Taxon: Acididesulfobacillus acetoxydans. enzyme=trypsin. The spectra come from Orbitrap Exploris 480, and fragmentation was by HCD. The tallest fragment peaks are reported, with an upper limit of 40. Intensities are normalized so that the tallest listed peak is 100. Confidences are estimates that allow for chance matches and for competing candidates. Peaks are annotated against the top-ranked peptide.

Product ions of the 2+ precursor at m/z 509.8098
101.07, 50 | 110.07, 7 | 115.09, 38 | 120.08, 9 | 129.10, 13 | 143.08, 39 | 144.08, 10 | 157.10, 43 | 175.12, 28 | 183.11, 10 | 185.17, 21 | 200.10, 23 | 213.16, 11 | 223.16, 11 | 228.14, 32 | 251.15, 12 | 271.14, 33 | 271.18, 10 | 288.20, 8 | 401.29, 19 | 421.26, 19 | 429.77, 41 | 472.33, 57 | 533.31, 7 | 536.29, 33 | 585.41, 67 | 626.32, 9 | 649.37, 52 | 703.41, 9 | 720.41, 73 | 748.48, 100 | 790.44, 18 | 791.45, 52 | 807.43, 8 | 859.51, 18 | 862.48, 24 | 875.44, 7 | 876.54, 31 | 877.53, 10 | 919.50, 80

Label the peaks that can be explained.
175.12 y(1) +R, 288.20 y(2) +I, 401.29 y(3) +L, 472.33 y(4) +A, 585.41 y(5) +L, 748.48 y(6) +Y, 876.54 y(7) +Q, 143.08 b(2) +AA, 271.14 b(3) +Q, 271.18 y(2)-NH3, 859.51 y(7)-NH3, 115.09 a(2), 101.07 imm Q

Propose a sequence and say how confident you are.
1. AAQYLALIR (secure)
Likely interfering peptide: VGAAALDVFR/2 at m/z 509.79, with 157.10 b(2), 228.14 b(3), 421.26 y(3), 536.29 y(4), 649.37 y(5), 720.41 y(6), 791.45 y(7), 862.48 y(8), 919.50 y(9)